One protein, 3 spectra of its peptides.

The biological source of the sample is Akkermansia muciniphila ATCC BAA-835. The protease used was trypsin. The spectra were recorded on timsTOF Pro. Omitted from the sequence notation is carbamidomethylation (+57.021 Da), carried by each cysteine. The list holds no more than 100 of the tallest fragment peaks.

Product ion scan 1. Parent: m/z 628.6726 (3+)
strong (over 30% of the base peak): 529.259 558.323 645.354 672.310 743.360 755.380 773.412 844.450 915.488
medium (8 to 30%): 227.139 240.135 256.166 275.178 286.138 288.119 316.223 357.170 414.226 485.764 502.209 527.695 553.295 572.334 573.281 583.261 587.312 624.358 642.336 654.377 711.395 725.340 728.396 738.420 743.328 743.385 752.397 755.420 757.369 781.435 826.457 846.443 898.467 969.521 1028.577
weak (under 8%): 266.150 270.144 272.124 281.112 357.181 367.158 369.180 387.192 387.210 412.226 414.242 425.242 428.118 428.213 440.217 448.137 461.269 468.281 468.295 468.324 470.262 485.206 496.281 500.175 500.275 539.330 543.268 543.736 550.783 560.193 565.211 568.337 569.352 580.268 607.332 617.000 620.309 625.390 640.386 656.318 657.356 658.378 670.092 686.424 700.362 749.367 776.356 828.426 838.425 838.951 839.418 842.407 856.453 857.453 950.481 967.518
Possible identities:
1) DVTADVAALLAAQSPSVQK (very strong)
Annotated peaks:
256.166  internal AAL
272.124  internal SPS
286.138  internal ADV
288.119  internal TAD
369.180  b4-H2O
387.192  b4
387.210  y7++
461.269  y4
502.209  b5
558.323  y5
583.261  b6-H2O
645.354  y6
672.310  b7
725.340  b8-H2O
743.360  b8
773.412  y7
838.425  b9-H2O
844.450  y8
898.467  y9-NH3
915.488  y9
969.521  b10
1028.577  y10

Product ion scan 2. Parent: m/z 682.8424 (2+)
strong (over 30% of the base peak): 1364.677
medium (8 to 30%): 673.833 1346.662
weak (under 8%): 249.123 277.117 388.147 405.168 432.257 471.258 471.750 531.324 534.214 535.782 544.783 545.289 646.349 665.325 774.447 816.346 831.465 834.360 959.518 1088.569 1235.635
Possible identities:
1) EFEQGKDVGSIR (very strong)
Annotated peaks:
249.123  a2
277.117  b2
388.147  b3-H2O
432.257  y4
471.258  y9-H2O++
471.750  y9-NH3++
531.324  y5
534.214  b4
535.782  y10-H2O++
544.783  y10++
646.349  y6
673.833  precursor-H2O++
774.447  y7
816.346  b7-H2O
831.465  y8
834.360  b7
959.518  y9
1088.569  y10
1235.635  y11
1364.677  precursor

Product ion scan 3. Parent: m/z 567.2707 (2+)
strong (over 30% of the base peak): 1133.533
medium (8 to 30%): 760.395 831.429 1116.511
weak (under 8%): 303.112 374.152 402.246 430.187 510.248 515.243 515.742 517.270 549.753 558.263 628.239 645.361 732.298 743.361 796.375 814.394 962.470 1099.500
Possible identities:
1) NGMADKDINR (very strong)
Annotated peaks:
303.112  b3
374.152  b4
402.246  y3
510.248  y9++
517.270  y4
558.263  precursor-H2O++
645.361  y5
732.298  b7
743.361  y6-NH3
760.395  y6
814.394  y7-NH3
831.429  y7
962.470  y8
1133.533  precursor

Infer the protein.
General substrate transporter (Amuc_0419, B2UNE5).

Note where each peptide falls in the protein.
DVTADVAALLAAQSPSVQK (378-396), EFEQGKDVGSIR (397-408), NGMADKDINR (428-437).

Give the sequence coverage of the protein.
A total of 41 of 653 residues (6%).